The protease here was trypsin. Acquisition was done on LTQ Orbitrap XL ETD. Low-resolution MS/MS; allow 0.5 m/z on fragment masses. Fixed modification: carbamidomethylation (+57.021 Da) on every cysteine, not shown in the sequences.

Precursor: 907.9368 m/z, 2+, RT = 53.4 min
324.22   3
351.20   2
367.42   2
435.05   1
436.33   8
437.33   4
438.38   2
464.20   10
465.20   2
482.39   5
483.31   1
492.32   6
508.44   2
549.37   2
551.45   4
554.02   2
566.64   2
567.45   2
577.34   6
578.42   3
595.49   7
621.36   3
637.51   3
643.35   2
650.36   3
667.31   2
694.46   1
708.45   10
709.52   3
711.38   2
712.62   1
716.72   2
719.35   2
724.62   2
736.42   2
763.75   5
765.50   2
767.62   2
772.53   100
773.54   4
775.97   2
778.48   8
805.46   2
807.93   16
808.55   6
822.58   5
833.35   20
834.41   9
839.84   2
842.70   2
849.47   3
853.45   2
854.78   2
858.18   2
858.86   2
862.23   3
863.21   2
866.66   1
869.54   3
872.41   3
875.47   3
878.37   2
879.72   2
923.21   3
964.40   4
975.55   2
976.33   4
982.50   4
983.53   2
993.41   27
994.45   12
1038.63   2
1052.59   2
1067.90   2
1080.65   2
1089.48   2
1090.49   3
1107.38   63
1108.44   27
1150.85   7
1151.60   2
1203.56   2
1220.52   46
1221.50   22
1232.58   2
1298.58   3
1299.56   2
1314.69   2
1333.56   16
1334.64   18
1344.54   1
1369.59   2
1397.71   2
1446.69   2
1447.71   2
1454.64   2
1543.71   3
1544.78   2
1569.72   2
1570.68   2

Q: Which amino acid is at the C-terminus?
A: Lysine, symbol K.

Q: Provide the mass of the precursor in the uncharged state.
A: Evaluating 2 × (m/z − 1.00728) gives 1813.859 Da.

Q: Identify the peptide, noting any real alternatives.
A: EAAPIIINCPDEMDVK (confidence 99%)

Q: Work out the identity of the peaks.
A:
772.53,y13++
1107.38,y9+
1220.52,y10+
1108.44,y9+ iso1
993.41,y8+
1221.50,y10+ iso1
833.35,y7+
1333.56,y11+
807.93,y14++
994.45,y8+ iso1
464.20,b5-H2O+
708.45,b7+
834.41,y7+ iso1
595.49,b6+
492.32,y4+
577.34,b6-H2O+
482.39,b5+
822.58,b8+
976.33,y8-NH3+
964.40,b9-H2O+
982.50,b9+
1543.71,y13+
578.42,b6-H2O+ iso1
621.36,y5+
1090.49,y9-NH3+
709.52,b7+ iso1
567.45,a6+
1454.64,b13+
667.31,y11++
1446.69,y12+
1544.78,y13+ iso1
983.53,b9+ iso1
465.20,b5-H2O+ iso1
1447.71,y12+ iso1
483.31,b5+ iso1

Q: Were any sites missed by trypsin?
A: No.